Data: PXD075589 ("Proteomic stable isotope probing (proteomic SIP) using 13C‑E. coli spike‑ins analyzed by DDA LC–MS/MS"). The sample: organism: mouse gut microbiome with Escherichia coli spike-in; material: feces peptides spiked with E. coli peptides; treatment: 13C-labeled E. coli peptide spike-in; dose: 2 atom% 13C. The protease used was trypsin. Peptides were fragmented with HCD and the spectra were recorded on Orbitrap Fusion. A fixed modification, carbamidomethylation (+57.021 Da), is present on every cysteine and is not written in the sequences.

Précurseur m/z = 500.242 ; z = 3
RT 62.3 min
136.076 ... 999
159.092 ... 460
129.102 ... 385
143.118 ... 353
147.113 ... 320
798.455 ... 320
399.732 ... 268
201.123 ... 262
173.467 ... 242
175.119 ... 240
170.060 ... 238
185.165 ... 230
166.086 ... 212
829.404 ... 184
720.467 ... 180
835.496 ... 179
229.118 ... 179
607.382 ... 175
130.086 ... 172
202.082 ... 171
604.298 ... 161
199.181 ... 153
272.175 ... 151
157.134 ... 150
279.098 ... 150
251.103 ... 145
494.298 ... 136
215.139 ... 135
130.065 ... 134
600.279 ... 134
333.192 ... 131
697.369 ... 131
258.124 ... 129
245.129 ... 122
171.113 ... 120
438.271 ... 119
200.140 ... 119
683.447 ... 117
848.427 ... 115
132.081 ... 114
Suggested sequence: WLYSDHDIFFR
Reliability: fairly confident, 90%
Modifications: none; Theoretical neutral mass: 1497.7041 Da; Matched intensity: 25%; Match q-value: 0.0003; Observed mass: 1497.704 Da; Residues the ladder does not order: W1-L2, Y3-H6, D7-F10
Peak identities:
175.119	y1
697.369	y5
600.279	y9(2+)
272.175	a2
136.076	immonium Y
159.092	immonium W